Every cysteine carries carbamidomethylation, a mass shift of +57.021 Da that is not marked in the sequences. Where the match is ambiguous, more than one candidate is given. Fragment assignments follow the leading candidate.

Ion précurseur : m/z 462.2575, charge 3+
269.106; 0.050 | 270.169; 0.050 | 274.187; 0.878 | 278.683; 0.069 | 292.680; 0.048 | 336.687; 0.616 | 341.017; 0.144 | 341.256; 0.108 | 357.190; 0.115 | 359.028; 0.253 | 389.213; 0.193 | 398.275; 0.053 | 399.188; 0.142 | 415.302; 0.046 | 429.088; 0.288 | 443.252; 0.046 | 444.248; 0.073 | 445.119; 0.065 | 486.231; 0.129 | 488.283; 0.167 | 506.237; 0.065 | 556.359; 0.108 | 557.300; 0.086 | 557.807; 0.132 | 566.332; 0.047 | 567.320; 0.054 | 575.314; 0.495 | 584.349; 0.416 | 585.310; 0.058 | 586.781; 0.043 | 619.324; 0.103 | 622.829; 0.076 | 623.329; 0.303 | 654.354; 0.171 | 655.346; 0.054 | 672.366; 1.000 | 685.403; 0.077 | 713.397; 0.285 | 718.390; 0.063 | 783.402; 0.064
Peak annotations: 274.187 y2, 292.680 b5^2, 336.687 y6^2, 341.256 b3, 357.190 internal LGW, 389.213 y3, 398.275 b4, 399.188 internal PSVD, 486.231 internal LGWE, 488.283 y4, 556.359 a5, 557.300 y5-H2O, 575.314 y5, 584.349 b5, 654.354 y6-H2O, 655.346 y6-NH3, 672.366 y6, 685.403 a6, 713.397 b6, 783.402 y7-H2O
Potential peptides:
1. KVLGWEPSVDVR [confident, 99%]
Modifications: none; Molecular formula: C63H101N17O18; Precursor error: -0.3 ppm; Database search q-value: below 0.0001; Precursor neutral mass: 1383.751 Da; Order not fixed by the main ion series: K1-L3, V11-R12

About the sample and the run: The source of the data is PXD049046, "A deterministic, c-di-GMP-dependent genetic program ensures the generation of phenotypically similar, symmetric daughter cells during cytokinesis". Source organism: Myxococcus xanthus. Cells with biotin 100 µM and cephalexin 35 µg/ml for 4 h; RIPA lysis, streptavidin bead enrichment, on-bead trypsin digest, C18 desalting; nanoLC C18 40 min gradient, Orbitrap Exploris 480, data-dependent acquisition. Sample details: material: cells; treatment: biotin 100 µM and cephalexin 35 µg/ml; time: 4 h; medium: 1% CTT liquid medium; extract: streptavidin enrichment of biotinylated proteins, on-bead tryptic digest. Enzyme used for proteolysis: trypsin. Spectra from Orbitrap Exploris 480, fragmentation method HCD.